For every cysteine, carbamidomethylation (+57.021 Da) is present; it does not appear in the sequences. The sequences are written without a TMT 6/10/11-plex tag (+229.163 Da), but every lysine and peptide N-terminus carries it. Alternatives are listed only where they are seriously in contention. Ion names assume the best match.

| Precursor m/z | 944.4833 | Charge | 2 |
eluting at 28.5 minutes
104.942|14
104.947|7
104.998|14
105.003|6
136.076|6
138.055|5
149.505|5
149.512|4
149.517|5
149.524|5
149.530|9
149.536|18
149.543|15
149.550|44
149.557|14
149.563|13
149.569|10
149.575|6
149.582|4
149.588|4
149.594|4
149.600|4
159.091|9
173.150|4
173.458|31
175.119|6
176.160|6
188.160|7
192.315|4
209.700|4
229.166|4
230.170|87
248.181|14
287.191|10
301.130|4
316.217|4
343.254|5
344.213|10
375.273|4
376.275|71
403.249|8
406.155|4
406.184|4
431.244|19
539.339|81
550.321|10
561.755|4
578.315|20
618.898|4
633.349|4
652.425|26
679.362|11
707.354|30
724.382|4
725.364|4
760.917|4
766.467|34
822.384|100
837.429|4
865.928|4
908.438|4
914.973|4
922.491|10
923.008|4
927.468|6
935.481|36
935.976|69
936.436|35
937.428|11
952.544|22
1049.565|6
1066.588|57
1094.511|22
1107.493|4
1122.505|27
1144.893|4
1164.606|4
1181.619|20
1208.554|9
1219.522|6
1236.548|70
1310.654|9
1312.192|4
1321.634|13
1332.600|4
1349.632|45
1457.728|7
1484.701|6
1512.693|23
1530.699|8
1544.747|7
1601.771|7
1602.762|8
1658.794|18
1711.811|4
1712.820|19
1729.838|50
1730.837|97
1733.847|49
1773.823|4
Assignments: 822.38 = b6, 230.17 = cleaved tag, 539.34 = y2, 376.28 = y1, 1236.55 = b9, 935.98 = p-NH3^2+, 1066.59 = y6, 1349.63 = b10, 935.48 = p-H2O^2+, 766.47 = y4, 707.35 = b5, 1122.51 = b8, 652.43 = y3, 1512.69 = b11, 1094.51 = a8, 952.54 = y5, 1181.62 = y7, 578.32 = b4, 431.24 = b3, 1321.63 = a10, 679.36 = a5, 287.19 = b1, 344.21 = b2, 550.32 = a4, 1310.65 = y8, 159.09 = imm(W), 1208.55 = a9, 1602.76 = y11 13C, 403.25 = a3, 1601.77 = y11, 1544.75 = y10, 1457.73 = y9, 1484.70 = a11, 136.08 = imm(Y), 1219.52 = b9-NH3, 1049.57 = y6-NH3, 301.13 = NW internal, 316.22 = a2, 1332.60 = b10-NH3
Interpretation: GGSFEN[+0.9840]NWNIYK
How sure: high
Elemental formula: C81[13C]8H128N18[15N]2O25 | Calculated mass: 1886.9569 Da | Explained intensity: 60% | Cleavages seen: 11 of 11 | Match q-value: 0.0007 | Protein's organism: Homo sapiens | Observed mass: 1886.952 Da

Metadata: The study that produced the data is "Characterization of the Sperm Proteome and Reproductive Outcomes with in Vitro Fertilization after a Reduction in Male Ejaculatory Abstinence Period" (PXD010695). Organism of origin: Homo sapiens. The proteins were cleaved with trypsin. MS/MS on Orbitrap Fusion, fragmentation by HCD.